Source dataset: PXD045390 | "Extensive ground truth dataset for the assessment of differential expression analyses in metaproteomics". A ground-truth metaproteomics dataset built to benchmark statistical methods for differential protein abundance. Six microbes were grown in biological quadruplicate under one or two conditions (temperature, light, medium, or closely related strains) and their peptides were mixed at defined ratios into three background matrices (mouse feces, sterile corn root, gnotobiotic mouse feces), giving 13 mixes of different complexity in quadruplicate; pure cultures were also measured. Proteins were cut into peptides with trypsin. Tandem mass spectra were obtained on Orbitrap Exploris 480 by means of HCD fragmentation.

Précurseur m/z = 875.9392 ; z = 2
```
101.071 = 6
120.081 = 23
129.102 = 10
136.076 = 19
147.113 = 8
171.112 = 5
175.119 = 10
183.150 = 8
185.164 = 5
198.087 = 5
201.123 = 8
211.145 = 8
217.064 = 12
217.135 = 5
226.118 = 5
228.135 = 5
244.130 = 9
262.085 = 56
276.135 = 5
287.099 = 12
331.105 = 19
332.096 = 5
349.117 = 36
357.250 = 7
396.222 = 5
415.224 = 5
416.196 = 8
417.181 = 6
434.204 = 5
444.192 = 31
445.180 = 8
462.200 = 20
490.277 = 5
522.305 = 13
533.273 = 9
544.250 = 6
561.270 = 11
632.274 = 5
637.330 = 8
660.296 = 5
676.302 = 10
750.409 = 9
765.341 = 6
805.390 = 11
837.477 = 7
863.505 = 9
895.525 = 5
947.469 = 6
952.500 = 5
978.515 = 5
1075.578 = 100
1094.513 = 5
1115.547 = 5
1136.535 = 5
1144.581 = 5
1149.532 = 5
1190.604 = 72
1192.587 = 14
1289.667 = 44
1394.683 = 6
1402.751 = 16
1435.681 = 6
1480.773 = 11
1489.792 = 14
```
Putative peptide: M[+15.9949]NSLVDPDIIDALYR
Confidence: firm, 99%
Intensity explained: 67%; Bond coverage: 11 of 14; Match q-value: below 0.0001; Neutral mass: 1749.864 Da; Order not shown by the fragments: M1-N2, A12-Y14
Fragment ions: 1075.578 -> y9 | 1190.604 -> y10 | 262.085 -> b2 | 1289.667 -> y11 | 349.117 -> b3 | 444.192 -> b4-H2O | 462.200 -> b4 | 331.105 -> b3-H2O | 136.076 -> Y immonium | 1402.751 -> y12 | 1489.792 -> y13 | 522.305 -> y4 | 561.270 -> b5 | 676.302 -> b6 | 175.119 -> y1 | 863.505 -> y7 | 750.409 -> y6 | 533.273 -> a5 | 201.123 -> SL internal | 445.180 -> b4-NH3 | 637.330 -> y5 | 544.250 -> b5-NH3 | 978.515 -> y8 | 198.087 -> b2-CH4SO | 434.204 -> a4 | 332.096 -> b3-NH3